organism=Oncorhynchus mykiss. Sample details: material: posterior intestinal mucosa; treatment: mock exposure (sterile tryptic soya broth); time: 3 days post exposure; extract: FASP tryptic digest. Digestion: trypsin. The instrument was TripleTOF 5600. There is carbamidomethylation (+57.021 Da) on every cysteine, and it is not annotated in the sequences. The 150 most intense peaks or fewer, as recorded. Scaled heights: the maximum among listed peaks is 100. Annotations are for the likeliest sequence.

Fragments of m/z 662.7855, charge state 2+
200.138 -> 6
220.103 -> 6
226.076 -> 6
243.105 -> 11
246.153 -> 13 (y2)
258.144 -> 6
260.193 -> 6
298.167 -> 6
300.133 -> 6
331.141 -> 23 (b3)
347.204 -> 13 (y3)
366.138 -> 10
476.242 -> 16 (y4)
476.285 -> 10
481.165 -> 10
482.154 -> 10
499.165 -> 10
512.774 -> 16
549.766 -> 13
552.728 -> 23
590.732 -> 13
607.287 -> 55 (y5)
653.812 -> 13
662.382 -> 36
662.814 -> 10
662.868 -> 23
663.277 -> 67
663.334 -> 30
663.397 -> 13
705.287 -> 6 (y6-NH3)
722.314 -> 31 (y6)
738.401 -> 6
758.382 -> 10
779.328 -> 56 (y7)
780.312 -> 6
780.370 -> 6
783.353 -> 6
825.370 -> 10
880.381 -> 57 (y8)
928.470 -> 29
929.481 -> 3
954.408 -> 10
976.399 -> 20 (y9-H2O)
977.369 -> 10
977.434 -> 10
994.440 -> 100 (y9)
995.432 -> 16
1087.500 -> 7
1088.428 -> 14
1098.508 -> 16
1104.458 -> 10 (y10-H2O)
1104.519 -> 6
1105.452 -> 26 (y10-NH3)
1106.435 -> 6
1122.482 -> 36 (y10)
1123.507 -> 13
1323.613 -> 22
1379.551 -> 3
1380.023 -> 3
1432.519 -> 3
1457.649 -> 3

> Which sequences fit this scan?
AMQNTGDMETAR 99%

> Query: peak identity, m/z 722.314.
m/z 722.314 = y6; the last 6 residues (DMETAR), charge 1+.